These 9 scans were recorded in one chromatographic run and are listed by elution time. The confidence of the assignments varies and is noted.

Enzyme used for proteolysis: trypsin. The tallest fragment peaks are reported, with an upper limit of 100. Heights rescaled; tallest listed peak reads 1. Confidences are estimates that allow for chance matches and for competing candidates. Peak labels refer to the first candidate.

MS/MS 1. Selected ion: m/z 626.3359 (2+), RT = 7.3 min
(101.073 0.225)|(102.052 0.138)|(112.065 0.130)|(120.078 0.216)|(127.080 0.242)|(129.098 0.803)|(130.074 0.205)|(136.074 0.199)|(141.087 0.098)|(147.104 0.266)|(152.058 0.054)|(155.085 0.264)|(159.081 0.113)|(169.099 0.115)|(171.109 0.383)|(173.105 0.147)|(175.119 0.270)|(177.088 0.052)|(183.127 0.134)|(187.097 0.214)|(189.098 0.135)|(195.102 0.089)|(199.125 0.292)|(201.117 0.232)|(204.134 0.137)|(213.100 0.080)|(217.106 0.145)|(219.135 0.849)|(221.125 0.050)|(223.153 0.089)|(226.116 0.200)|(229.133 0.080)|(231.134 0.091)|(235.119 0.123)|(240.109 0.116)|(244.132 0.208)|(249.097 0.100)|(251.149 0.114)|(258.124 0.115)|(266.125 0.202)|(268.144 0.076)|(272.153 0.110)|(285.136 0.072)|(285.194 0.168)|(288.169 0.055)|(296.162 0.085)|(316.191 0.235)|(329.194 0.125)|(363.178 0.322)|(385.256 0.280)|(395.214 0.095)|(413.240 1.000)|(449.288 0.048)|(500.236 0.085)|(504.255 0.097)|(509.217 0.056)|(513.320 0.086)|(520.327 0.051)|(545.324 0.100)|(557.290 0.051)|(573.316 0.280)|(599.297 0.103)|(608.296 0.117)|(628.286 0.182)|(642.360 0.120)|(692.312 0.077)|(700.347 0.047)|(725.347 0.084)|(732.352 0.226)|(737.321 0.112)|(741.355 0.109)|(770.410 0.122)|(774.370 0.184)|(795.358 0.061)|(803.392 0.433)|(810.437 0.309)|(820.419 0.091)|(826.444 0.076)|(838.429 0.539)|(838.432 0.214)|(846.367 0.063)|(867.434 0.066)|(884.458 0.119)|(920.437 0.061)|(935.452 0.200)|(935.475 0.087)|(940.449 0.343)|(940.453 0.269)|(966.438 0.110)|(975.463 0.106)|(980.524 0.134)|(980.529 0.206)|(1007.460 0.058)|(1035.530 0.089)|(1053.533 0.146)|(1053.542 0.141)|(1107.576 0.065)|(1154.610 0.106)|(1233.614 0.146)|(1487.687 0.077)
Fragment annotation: y2 = 204.134; b4 = 449.288; b5 = 520.327; y7 = 732.352; y8 = 803.392; b9 = 935.452; y9 = 940.449; y10-H2O = 1035.530; y10 = 1053.533
Possible identities:
1. VVIHAGQDDLGK | strong, 90%
Calculated monoisotopic mass: 1250.6619 Da | Termini: one end was not made by the enzyme

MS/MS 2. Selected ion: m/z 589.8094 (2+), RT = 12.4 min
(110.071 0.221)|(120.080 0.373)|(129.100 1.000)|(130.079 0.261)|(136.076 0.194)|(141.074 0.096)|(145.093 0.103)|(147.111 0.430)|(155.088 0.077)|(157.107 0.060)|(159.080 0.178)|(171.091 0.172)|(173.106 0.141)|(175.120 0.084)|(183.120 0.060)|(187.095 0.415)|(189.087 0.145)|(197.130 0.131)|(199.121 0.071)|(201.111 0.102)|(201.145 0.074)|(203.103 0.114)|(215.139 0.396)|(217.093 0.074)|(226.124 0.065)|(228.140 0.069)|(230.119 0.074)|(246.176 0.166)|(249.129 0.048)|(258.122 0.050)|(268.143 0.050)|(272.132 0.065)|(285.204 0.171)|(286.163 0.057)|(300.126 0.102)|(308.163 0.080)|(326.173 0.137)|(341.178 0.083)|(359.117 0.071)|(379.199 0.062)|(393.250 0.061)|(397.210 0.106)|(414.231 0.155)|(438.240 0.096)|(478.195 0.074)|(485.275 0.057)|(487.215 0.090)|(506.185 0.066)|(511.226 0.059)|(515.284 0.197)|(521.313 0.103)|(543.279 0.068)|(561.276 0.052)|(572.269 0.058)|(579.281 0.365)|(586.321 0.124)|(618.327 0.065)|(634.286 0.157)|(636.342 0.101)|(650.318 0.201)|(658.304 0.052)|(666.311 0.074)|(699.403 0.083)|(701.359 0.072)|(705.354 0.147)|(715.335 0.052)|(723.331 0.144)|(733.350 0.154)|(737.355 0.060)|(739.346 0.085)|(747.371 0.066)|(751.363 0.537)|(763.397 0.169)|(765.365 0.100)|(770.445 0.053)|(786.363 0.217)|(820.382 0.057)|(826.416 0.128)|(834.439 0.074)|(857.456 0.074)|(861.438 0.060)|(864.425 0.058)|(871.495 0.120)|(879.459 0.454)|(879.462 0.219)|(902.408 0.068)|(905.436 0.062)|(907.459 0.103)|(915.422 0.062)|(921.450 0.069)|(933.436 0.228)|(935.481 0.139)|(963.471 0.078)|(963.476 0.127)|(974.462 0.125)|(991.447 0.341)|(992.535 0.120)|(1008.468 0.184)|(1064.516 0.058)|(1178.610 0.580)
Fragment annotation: Imm-F = 120.080; y1 = 147.111; y2 = 246.176; y3 = 393.250; a5 = 515.284; y5 = 521.313; b5 = 543.279; y6-H2O = 618.327; y6 = 636.342; b6 = 658.304; b7 = 715.335; y7-H2O = 733.350; y7 = 751.363; b8 = 786.363; y8-H2O = 861.438; y8 = 879.459; a9 = 905.436; b9-H2O = 915.422; b9 = 933.436; y9 = 992.535; prec = 1178.610
Possible identities:
1. GEIKDDGAFVK | very strong, 99%
Calculated monoisotopic mass: 1177.5979 Da | Termini: one end was not made by the enzyme

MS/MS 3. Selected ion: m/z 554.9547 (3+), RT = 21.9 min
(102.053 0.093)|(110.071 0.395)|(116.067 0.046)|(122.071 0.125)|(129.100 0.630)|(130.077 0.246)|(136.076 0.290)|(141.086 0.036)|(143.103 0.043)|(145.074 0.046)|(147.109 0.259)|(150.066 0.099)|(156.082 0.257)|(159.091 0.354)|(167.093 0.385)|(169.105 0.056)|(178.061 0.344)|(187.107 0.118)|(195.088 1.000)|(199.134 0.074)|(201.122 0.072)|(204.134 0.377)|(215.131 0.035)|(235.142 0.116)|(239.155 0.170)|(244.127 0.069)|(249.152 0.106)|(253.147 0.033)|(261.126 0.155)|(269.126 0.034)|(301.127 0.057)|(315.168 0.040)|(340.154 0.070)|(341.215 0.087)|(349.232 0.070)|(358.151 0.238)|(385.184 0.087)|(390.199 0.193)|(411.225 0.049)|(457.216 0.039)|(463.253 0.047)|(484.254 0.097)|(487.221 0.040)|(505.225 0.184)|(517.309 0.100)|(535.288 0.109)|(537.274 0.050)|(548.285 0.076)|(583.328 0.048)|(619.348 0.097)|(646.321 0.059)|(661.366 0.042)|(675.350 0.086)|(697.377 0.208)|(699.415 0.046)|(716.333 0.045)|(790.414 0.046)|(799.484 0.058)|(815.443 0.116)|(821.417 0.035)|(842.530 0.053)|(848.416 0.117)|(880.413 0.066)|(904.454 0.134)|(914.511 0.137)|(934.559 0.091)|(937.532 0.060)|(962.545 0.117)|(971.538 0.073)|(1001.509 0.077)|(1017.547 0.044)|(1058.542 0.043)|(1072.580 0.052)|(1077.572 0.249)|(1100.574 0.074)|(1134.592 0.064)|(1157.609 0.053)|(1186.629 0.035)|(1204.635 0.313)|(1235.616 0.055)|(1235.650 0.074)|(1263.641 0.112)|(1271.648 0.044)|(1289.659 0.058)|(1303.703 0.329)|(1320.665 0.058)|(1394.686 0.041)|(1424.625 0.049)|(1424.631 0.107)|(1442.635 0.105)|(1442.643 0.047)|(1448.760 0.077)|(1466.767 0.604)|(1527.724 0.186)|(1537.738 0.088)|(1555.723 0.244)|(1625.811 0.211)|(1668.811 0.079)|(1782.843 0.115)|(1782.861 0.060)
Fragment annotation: Imm-H = 110.071; Imm-Y = 136.076; b2 = 261.126; y3 = 411.225; y4 = 548.285; b6 = 646.321; y5 = 661.366; y6 = 790.414; y7 = 904.454; y8 = 1017.547; b11-NH3 = 1235.616; y11-H2O = 1271.648; y11 = 1289.659
Possible identities:
1. PYISGQINELHYTK | strong, 85%
Calculated monoisotopic mass: 1661.8413 Da | Termini: one end was not made by the enzyme

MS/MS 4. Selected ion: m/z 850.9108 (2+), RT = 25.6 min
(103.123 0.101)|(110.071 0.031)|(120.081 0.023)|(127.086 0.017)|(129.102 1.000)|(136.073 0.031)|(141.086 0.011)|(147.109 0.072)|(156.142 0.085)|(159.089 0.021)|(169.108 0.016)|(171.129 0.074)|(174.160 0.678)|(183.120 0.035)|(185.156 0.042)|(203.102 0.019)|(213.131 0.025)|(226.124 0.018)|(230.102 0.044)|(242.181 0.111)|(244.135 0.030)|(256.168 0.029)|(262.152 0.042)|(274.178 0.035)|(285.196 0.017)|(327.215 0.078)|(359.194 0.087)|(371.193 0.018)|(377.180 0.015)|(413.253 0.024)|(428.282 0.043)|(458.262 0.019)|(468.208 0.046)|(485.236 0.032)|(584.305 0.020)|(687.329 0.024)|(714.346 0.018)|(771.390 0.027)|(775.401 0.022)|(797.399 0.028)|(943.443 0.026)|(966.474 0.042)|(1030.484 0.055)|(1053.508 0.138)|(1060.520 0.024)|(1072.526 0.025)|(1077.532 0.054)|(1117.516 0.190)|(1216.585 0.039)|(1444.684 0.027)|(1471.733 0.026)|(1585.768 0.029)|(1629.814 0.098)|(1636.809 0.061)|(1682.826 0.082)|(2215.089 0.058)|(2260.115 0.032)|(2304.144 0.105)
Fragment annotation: Imm-H = 110.071; a2 = 129.102; b3 = 256.168; b4 = 371.193; b5-NH3 = 468.208; b5 = 485.236; b6 = 584.305; y5 = 687.329; y7 = 943.443; y8 = 1030.484; y9-CH4SO = 1053.508; y9 = 1117.516; y10 = 1216.585
Possible identities:
1. VGVDNVSSQQM(ox)HEVR | moderate, 80%

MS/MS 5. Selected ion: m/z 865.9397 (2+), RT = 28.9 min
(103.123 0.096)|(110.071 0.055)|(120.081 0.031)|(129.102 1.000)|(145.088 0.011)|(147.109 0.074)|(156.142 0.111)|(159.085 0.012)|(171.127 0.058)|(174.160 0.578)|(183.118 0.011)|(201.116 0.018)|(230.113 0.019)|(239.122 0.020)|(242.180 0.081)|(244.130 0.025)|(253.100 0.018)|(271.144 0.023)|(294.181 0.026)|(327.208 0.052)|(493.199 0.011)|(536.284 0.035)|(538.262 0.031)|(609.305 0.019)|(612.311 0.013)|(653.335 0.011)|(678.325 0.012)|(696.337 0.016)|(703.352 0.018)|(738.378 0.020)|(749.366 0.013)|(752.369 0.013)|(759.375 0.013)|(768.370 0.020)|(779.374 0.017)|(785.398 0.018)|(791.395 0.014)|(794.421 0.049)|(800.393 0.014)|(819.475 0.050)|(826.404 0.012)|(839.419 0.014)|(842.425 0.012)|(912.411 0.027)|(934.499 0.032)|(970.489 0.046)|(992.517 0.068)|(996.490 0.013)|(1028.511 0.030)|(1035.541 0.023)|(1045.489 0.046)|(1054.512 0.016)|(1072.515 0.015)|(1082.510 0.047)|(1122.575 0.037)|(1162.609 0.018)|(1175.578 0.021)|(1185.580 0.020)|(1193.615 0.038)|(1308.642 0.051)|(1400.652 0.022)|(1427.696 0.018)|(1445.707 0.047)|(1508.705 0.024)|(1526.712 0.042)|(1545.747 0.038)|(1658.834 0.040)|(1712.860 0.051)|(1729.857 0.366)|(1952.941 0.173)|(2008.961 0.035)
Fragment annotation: Imm-H = 110.071; Imm-F = 120.081; y1-H2O = 129.102; y2 = 294.181; y4 = 536.284; b5 = 538.262; b6 = 609.305; b7-H2O = 678.325; b7 = 696.337; b8-H2O = 779.374; y15-H2O(2+) = 800.393; y7 = 819.475; b9 = 912.411; y8 = 934.499; y9 = 1035.541; a11 = 1054.512; b11 = 1082.510; y10 = 1122.575; y11 = 1193.615; y12 = 1308.642; y13-H2O = 1427.696; y13 = 1445.707
Possible identities:
1. IATHDASTN(deam)GLINQFK | very strong, 99%
Calculated monoisotopic mass: 1729.8635 Da

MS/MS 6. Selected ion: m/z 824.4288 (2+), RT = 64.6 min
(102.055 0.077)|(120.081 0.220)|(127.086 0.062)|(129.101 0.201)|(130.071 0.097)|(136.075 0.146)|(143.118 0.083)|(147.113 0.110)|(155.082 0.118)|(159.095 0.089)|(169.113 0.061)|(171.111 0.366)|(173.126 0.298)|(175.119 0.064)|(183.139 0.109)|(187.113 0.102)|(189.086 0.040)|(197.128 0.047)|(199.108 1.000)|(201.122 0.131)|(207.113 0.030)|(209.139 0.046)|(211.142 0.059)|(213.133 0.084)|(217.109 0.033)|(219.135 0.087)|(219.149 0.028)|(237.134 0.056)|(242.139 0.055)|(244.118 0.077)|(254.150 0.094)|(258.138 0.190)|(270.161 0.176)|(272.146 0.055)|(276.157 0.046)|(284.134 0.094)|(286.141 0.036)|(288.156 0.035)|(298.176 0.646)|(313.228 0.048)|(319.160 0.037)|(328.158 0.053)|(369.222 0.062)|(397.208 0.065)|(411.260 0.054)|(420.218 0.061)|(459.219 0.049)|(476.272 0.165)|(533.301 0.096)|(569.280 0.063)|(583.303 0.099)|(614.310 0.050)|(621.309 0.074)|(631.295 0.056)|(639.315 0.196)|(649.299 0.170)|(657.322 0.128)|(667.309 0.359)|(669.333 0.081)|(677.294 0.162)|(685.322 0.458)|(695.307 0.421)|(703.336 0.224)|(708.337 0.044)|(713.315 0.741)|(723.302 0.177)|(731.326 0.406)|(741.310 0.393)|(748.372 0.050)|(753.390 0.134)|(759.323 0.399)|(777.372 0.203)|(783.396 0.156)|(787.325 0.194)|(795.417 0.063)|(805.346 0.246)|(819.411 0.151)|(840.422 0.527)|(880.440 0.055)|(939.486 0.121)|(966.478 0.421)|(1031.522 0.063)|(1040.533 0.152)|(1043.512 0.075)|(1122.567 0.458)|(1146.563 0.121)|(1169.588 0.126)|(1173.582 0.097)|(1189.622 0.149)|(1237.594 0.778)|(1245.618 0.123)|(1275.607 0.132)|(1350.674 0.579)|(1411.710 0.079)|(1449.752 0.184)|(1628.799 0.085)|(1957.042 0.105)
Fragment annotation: Imm-E = 102.055; Imm-F = 120.081; y1-H2O = 129.101; y1 = 147.113; a2 = 171.111; b2 = 199.108; y2 = 276.157; internal IDG = 286.141; b3 = 298.176; b4 = 411.260; y4 = 476.272; b6 = 583.303; y7 = 819.411; y8 = 966.478; y10 = 1122.567; y11 = 1237.594; y12 = 1350.674; y13 = 1449.752
Possible identities:
1. (+26)-TAVIDGVFDEVSLEK | moderate, 75%

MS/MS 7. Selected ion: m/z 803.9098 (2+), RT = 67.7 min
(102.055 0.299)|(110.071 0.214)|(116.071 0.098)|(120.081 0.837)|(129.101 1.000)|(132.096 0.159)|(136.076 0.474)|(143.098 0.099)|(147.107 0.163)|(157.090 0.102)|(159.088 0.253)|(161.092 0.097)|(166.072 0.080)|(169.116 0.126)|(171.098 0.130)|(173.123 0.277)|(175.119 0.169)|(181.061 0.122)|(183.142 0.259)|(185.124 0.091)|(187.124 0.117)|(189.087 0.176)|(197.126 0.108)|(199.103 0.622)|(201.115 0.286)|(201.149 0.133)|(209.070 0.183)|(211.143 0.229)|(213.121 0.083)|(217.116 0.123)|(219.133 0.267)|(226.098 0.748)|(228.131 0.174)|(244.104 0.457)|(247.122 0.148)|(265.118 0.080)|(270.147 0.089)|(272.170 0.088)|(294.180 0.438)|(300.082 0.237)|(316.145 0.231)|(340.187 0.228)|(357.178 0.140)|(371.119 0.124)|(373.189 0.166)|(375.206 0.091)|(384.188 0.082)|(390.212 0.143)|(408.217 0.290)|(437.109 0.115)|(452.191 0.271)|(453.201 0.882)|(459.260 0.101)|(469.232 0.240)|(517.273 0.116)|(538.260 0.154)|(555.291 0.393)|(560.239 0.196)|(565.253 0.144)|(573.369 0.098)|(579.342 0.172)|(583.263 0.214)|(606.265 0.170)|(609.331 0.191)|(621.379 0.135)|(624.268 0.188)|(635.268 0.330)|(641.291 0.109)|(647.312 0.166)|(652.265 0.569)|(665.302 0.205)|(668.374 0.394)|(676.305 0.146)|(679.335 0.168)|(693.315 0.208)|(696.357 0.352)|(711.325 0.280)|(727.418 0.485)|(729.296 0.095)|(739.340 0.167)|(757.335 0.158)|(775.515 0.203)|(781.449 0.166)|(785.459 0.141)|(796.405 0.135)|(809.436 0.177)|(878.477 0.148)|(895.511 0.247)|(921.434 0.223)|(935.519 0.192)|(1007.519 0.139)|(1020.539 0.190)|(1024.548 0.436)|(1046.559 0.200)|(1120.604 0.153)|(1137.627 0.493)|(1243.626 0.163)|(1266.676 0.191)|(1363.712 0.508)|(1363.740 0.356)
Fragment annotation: a1 = 102.055; Imm-F = 120.081; y2 = 294.180; internal PEL = 340.187; internal LEN = 357.178; y3-H2O = 390.212; y3 = 408.217; y4-NH3 = 538.260; y4 = 555.291; b5-H2O = 565.253; b5 = 583.263; y5 = 668.374; internal PELENL = 696.357; y6 = 781.449; y7-NH3 = 878.477; y7 = 895.511; b8-H2O = 921.434; y8-NH3 = 1007.519; y8 = 1024.548; y9-NH3 = 1120.604; y9 = 1137.627; y10 = 1266.676; y11 = 1363.712
Possible identities:
1. ENPELENLLFNKF | very strong, 99%
Calculated monoisotopic mass: 1605.8039 Da | Termini: one end was not made by the enzyme

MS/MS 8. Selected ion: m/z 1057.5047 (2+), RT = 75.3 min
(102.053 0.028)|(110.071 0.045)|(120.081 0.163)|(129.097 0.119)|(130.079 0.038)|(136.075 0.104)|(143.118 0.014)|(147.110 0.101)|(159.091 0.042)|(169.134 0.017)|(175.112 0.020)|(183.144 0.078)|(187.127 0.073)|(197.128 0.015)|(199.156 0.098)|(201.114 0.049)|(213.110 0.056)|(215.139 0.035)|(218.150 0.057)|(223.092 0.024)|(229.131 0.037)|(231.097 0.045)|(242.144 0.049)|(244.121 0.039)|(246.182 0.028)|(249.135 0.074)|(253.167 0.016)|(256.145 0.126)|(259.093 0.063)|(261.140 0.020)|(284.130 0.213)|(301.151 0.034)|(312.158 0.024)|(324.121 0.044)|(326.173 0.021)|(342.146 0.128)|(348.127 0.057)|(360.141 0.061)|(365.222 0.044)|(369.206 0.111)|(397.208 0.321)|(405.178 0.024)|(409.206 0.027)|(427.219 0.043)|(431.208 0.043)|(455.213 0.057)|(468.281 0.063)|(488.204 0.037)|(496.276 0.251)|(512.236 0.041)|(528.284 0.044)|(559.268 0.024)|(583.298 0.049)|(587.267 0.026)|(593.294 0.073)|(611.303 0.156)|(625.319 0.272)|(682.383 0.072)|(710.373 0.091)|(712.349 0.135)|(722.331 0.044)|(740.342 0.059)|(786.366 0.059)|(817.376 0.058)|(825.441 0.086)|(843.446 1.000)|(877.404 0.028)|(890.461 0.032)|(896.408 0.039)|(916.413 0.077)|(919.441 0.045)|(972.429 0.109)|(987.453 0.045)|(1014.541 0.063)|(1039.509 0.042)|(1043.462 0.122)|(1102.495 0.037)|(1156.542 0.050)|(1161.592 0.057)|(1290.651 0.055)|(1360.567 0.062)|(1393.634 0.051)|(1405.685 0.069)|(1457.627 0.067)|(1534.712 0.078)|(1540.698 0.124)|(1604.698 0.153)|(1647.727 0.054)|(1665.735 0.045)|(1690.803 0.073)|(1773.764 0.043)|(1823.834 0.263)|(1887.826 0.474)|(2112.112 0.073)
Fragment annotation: Imm-E = 102.053; Imm-F = 120.081; Imm-Y = 136.075; y1 = 147.110; Imm-W = 159.091; y2 = 218.150; y3 = 365.222; internal PWF = 431.208; y4 = 528.284; y6 = 786.366; y8 = 972.429; y9 = 1043.462; y10 = 1156.542; y13-CH4SO = 1393.634; y13 = 1457.627; y14-CH4SO = 1540.698; y14 = 1604.698; y15-NH3 = 1773.764; y16-CH4SO = 1823.834; y16 = 1887.826
Possible identities:
1. LLPWFD(-h2o)GM(ox)LAADEEYFAK | strong, 85%
Calculated monoisotopic mass: 2112.9867 Da

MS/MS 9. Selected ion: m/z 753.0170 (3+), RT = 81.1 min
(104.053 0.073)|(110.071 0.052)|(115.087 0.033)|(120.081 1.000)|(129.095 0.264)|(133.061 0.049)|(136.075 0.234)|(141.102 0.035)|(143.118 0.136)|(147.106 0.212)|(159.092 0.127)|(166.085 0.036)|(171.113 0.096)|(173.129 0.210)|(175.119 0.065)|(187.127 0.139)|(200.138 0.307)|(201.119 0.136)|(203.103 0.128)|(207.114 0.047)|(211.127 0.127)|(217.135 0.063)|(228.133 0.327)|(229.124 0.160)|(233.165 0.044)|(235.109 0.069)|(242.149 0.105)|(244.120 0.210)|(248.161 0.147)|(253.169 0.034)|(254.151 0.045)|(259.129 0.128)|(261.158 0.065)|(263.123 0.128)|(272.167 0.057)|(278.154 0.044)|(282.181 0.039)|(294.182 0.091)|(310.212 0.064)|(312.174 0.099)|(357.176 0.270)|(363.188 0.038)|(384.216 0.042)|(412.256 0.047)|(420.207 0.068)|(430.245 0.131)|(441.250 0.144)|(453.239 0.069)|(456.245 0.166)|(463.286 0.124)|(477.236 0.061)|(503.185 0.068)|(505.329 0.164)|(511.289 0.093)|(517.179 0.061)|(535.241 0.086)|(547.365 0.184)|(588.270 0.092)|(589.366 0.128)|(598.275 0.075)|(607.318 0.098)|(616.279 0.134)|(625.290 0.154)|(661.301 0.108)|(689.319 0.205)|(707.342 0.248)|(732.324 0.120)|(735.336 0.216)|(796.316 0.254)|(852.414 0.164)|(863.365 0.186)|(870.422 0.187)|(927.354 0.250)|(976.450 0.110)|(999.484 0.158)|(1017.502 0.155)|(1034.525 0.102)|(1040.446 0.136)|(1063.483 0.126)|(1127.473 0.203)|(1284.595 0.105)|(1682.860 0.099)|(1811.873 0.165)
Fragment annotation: Imm-M = 104.053; Imm-F = 120.081; b2 = 242.149; y2 = 248.161; y3 = 363.188; y4 = 420.207; b4-NH3 = 453.239; y5 = 535.241; y7 = 796.316; b8-H2O = 852.414; b8 = 870.422; y8 = 927.354; b9-H2O = 999.484; b9 = 1017.502; y9 = 1040.446; y10 = 1127.473
Possible identities:
1. QLLDIDDGFLSLMNM(ox)DGDTK | very strong, 98%
Calculated monoisotopic mass: 2256.0290 Da | Termini: one end was not made by the enzyme